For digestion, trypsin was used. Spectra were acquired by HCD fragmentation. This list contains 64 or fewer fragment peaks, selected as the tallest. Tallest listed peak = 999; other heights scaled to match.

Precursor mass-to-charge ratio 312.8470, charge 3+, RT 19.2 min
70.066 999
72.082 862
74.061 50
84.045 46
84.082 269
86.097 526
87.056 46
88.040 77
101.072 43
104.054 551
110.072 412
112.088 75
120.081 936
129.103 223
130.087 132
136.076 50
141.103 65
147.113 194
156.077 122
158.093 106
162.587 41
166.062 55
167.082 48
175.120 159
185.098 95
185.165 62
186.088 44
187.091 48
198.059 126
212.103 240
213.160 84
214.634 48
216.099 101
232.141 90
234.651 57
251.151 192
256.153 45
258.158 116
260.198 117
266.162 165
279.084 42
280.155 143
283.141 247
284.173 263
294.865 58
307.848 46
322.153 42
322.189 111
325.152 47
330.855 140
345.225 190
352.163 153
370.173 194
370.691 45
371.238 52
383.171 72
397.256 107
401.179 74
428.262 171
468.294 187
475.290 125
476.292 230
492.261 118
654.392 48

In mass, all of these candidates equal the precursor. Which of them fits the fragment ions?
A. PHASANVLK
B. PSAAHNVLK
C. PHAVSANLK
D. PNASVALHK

Choice D (PNASVALHK).

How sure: 99%
Ions assigned: 70.066 [P immonium], 72.082 [V immonium], 86.097 [L/I immonium], 110.072 [H immonium], 84.082 [K-NH3 immonium], 284.173 [y_2], 283.141 [b_3], 212.103 [b_2], 129.103 [y_1-H2O], 370.173 [b_4], 147.113 [y_1], 251.151 [int LH], 468.294 [y_4], 266.162 [y_2-H2O], 352.163 [b_4-H2O], 130.087 [y_1-NH3], 322.189 [int ALH], 397.256 [y_3], 158.093 [int NA-CO], 234.651 [y_4++], 74.061 [y_1++], 654.392 [y_6], 87.056 [N immonium], 186.088 [int NA]